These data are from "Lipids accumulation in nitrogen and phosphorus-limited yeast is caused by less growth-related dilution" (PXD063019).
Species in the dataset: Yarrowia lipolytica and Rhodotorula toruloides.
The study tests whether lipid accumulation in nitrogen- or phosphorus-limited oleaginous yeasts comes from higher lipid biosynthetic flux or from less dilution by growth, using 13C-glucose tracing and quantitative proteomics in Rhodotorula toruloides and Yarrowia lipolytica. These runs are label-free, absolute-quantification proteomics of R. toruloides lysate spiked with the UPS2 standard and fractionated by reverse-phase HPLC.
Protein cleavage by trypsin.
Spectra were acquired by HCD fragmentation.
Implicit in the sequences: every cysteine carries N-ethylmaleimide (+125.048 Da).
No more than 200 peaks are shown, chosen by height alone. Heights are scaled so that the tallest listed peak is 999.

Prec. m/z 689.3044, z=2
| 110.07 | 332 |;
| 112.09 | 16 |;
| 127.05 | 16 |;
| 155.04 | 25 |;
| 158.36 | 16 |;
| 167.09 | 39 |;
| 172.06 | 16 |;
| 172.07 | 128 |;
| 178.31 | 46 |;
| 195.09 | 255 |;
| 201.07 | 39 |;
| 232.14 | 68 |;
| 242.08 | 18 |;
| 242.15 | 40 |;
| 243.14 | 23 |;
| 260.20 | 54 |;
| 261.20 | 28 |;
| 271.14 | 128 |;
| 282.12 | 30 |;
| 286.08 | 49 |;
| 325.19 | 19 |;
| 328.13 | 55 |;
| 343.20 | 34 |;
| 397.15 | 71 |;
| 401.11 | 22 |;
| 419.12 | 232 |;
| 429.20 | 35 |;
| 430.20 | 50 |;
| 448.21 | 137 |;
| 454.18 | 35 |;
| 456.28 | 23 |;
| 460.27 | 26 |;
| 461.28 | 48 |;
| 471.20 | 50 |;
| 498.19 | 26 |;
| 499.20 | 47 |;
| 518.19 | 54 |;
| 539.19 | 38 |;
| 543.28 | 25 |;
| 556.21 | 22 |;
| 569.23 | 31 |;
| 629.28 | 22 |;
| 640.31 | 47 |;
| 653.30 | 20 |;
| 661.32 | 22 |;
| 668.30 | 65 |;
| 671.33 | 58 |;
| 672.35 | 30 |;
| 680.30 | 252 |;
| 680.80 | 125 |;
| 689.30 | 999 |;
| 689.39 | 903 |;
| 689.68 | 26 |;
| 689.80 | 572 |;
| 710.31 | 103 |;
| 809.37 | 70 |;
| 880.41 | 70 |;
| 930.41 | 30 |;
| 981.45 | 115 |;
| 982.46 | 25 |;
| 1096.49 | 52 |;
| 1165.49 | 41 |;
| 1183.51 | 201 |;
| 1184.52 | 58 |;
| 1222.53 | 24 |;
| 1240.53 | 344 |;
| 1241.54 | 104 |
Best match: HGSDTAVFDSEGR [99%]
Chemical formula: C56H84N18O23
Theoretical neutral mass: 1376.5957 Da
Precursor mass error: -1.0 ppm
Matched intensity: 63%
Bond coverage: 9 of 12
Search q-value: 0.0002
Measured neutral mass: 1376.594 Da
Interpreted peaks: 689.30 is precursor(2+), 689.80 is precursor(2+)+i, 1240.53 is y12, 110.07 is Imm-H, 195.09 is b2, 680.30 is precursor-H2O(2+), 1183.51 is y11, 448.21 is y4, 680.80 is precursor-H2O(2+)+i, 981.45 is y9, 1241.54 is y12+i, 710.31 is y6, 397.15 is b4, 880.41 is y8, 809.37 is y7, 232.14 is y2, 668.30 is b7, 1184.52 is y11+i, 1096.49 is y10, 430.20 is y4-H2O, 1165.49 is y11-H2O, 167.09 is a2, 569.23 is b6, 282.12 is b3, 498.19 is b5, 982.46 is y9+i, 1222.53 is y12-H2O, 112.09 is Imm-R-NH3